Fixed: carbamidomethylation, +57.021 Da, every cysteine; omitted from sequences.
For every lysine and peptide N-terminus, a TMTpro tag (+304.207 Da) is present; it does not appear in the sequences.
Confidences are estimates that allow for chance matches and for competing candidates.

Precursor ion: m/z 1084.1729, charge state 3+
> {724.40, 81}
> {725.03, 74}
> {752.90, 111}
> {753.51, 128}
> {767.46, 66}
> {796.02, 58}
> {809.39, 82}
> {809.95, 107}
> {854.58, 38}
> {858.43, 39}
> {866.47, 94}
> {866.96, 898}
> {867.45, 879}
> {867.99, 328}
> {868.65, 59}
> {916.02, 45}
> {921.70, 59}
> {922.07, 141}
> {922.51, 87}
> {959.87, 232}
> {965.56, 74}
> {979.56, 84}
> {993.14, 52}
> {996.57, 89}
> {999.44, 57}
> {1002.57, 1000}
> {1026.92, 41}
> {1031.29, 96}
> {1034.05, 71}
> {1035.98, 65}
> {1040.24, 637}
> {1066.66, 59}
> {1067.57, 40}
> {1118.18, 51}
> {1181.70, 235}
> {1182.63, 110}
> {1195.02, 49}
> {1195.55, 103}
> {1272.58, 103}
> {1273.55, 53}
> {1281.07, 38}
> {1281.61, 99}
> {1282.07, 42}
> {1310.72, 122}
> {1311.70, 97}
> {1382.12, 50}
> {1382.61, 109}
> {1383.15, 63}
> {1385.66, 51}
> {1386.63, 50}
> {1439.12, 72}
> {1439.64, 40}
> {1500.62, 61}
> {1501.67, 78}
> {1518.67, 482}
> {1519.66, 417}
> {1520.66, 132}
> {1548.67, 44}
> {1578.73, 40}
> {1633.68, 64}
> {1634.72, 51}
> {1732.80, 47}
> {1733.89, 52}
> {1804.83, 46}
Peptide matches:
* FWEVISDEHGIDPTGTYHGDSDLQLD | very high
Mods: only the fixed ones
Elemental formula: C138[13C]7H209N33[15N]2O50
Theoretical neutral mass: 3249.5063 Da
Precursor mass error: -2.9 ppm
Source protein: Tubulin beta chain (TUBB, P07437)
Taxon: Homo sapiens
Termini: one end was not made by the enzyme
Order not fixed by the main ion series: F1-E3, P13-Y17, G19-D20, S21-D22
Assignments:
- y9, 999.44
- y14, 1518.67
- y15, 1633.68
- b3, 767.46
- b4, 866.47
- b5, 979.56
- b6, 1066.66
- b7, 1181.70
- b8, 1310.72
- b9 2+, 724.40
- b10 2+, 752.90
- b11 2+, 809.39
- b12, 1732.80
- b12 2+, 866.96
- b18 2+, 1195.55
- b20 2+, 1281.07
- b22 2+, 1382.61
- b22 3+, 922.07
- b23 3+, 959.87
- b24 3+, 1002.57
- b25 3+, 1040.24
- y14-NH3, 1501.67
- b20-H2O 2+ or b20-NH3 2+, 1272.58
- b6 13C, 1067.57
- b7 13C, 1182.63
- b8 13C, 1311.70
- y14 13C, 1519.66
- y15 13C, 1634.72
- b12 13C, 1733.89

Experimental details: Sample: Homo sapiens. Experimental condition: strain: Ramos; material: cells; extract: streptavidin enrichment of probe-labelled proteins (protein-directed ABPP); method: TMT multiplex, MS3, Orbitrap; multiplexed conditions: DMSO or competitors FWG-1A, FWG-1B, FWG-2A, FWG-2B (50 µM, 3 h) followed by alkyne probes FWG-3A, FWG-3B, FWG-4A, FWG-4B (10 µM, 1 h); fraction: 06. The enzyme used for digestion was trypsin. Ions fragmented via CID. Low-resolution MS/MS; allow 0.5 m/z on fragment masses.